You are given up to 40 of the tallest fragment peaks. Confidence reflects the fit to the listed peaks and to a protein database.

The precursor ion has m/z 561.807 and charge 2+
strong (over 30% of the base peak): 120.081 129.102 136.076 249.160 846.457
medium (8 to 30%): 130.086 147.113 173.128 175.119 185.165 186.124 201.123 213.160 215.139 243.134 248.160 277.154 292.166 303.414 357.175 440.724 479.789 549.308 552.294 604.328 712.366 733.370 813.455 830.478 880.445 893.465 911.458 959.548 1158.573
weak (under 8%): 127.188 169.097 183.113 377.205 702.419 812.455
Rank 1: YLIENLETK [0.99]
PTMs: none; Bonds covered: 7 of 8; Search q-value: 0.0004; Residues the ladder does not order: N5-L6
Marked peaks: 129.102 = y1-H2O | 136.076 = imm(Y) | 249.160 = a2 | 846.457 = y7 | 277.154 = b2 | 733.370 = y6 | 147.113 = y1 | 215.139 = internal IE-CO | 959.548 = y8 | 130.086 = y1-NH3 | 604.328 = y5 | 248.160 = y2 | 243.134 = internal IE | 357.175 = internal IEN | 377.205 = y3

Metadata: Enzyme used for proteolysis: trypsin. MS2 fragmentation method: HCD.